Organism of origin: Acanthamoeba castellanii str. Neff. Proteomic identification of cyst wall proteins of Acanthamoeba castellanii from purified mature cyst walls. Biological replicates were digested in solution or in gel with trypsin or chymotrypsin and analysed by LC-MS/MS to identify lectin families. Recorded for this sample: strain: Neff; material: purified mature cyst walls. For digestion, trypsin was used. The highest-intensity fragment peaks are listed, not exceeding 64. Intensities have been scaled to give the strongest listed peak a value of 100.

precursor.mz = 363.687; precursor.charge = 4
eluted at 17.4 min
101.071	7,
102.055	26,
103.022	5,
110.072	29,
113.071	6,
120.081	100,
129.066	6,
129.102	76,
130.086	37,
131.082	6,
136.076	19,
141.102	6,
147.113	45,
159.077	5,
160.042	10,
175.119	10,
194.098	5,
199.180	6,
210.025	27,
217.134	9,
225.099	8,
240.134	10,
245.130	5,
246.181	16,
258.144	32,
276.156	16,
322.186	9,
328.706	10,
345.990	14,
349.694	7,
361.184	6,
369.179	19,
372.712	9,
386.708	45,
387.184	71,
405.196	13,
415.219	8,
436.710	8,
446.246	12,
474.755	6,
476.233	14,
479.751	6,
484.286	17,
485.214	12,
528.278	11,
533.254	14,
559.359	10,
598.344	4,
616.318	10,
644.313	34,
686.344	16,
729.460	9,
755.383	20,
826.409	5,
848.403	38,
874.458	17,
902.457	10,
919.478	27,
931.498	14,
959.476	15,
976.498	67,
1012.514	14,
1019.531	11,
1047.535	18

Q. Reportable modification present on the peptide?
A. No, none to report.

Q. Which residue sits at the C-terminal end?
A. K, that is, lysine.

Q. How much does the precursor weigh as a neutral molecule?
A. Using (m/z − 1.00728) × 4, the mass is 1450.719 Da.

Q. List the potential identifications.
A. KPNRFEFGAEEK, 0.99

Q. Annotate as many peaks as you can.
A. 101.071 = internal GA-28, 102.055 = imm E, 120.081 = imm F, 129.066 = internal GA, 129.102 = y1-18, 130.086 = y1-17, 147.113 = y1, 194.098 = y3-18^2, 258.144 = b6^3, 276.156 = y2, 322.186 = b5^2, 386.708 = b6^2, 387.184 = y3-18, 405.196 = y3, 476.233 = y4, 479.751 = b8-18^2, 533.254 = y5, 644.313 = b11-18^2, 755.383 = b6-17, 902.457 = b7-17, 919.478 = b7, 959.476 = b8-17, 976.498 = b8, 1047.535 = b9

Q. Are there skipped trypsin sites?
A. Number missed: 1, directly after R4.

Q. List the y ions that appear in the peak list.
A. y1, y2, y3, y4 and y5.